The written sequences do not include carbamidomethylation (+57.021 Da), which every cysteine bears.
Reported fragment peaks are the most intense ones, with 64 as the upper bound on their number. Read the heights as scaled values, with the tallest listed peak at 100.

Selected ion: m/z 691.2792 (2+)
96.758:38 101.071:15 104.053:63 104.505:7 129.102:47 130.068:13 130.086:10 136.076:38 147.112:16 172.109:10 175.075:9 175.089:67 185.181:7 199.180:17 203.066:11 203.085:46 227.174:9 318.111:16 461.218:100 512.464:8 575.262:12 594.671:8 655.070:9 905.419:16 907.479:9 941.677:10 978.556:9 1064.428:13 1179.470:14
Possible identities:
1. MADSESWNPGCK [90%]
Modifications: only the fixed ones | Elemental formula: C56H84N16O21S2 | Calculated mass: 1380.5438 Da | Explained intensity: 62% | Neutral mass: 1380.544 Da
Peak annotations: 104.053 [imm M], 129.102 [y_1-H2O], 130.086 [y_1-NH3], 147.112 [y_1], 175.089 [a_2], 203.066 [int(DS)], 203.085 [b_2], 318.111 [b_3], 461.218 [y_4], 575.262 [y_5], 1179.470 [y_10]

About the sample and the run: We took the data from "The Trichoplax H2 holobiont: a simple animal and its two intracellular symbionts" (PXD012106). The specimen is from Trichoplax sp. H2. Sample details: material: whole animals. Digestion: trypsin. Spectra were recorded on Q Exactive using HCD fragmentation.